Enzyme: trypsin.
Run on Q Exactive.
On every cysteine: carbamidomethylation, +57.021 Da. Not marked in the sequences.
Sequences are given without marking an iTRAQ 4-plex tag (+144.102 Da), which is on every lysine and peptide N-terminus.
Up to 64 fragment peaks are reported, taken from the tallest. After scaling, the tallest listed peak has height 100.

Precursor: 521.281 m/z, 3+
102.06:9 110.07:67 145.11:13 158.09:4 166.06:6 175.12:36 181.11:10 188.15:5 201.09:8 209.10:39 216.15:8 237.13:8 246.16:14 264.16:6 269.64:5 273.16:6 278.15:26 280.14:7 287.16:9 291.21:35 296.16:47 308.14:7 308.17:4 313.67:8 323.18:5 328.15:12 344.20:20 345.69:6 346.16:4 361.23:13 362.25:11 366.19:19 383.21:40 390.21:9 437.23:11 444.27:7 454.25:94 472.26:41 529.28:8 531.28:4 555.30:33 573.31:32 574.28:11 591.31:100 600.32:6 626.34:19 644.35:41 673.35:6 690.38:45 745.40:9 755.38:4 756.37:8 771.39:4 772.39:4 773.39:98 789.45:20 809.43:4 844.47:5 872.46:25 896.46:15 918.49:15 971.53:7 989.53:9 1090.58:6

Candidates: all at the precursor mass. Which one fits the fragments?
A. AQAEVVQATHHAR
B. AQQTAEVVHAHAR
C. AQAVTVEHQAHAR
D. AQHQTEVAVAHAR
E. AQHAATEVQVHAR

Option B, AQQTAEVVHAHAR. The b and y ion matches total 5 for A, 20 for B, 6 for C, 6 for D and 5 for E.

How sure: 0.99
Peak assignments:
y1: 175.12
y2: 246.16
y3: 383.21
y4: 454.25
y5: 591.31
y5++: 296.16
y6: 690.38
y6++: 345.69
y7: 789.45
y8: 918.49
y9: 989.53
y10: 1090.58
b1: 216.15
b2: 344.20
b3: 472.26
b4: 573.31
b5: 644.35
b6: 773.39
b7: 872.46
b8: 971.53
y1-NH3: 158.09
y3-NH3: 366.19
y4-NH3: 437.23
y6-NH3: 673.35
b4-H2O: 555.30
b5-H2O: 626.34
b6-H2O: 755.38
b6-NH3: 756.37
a1: 188.15
a3: 444.27
a6: 745.40
a7: 844.47
int. HA-CO: 181.11
int. AE: 201.09
int. HA: 209.10
int. VH: 237.13
int. AHA: 280.14
int. VHA: 308.17
int. HAH: 346.16
immonium E: 102.06
immonium H: 110.07
whole tag: 145.11